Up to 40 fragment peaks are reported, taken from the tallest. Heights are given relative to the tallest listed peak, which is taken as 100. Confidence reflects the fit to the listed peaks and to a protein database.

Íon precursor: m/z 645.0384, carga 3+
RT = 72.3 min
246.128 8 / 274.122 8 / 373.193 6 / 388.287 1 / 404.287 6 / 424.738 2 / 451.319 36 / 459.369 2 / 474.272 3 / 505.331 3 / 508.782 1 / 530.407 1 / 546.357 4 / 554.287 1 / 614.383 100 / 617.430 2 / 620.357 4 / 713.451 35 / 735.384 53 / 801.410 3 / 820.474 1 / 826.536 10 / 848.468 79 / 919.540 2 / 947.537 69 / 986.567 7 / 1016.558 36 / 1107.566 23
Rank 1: (tmtpro)-VTDDLVC(cam)LVYK(tmtpro)
Certainty: 99%
Molecular formula: C75[13C]14H147N15[15N]4O25S; Calculated mass: 1932.0887 Da; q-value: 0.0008; Protein match: Signal recognition particle 9 kDa protein (SRP9, P49458); Location: 42-52; Species: Homo sapiens; Order not fixed by the main ion series: none
Peak assignments: 451.319 = y1, 614.383 = y2, 713.451 = y3, 826.536 = y4, 986.567 = y5, 404.287 = b1, 505.331 = b2, 620.357 = b3, 735.384 = b4, 848.468 = b5, 947.537 = b6, 1107.566 = b7, 820.474 = a5, 919.540 = a6, 246.128 = int C(cam)L-CO, 274.122 = int C(cam)L, 373.193 = int LVC(cam)

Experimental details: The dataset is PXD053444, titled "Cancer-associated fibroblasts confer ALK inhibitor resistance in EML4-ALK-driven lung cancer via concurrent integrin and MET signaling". Sample from Homo sapiens. Sample details: run type: fraction series; extract: whole proteome (no phospho-enrichment); tmt channels: vehicle (DMSO) or ALK inhibitor (AL1), monoculture or coculture with fibroblasts, 4 replicates each; fraction: 18. The protease here was trypsin. Instrument of acquisition: Q Exactive.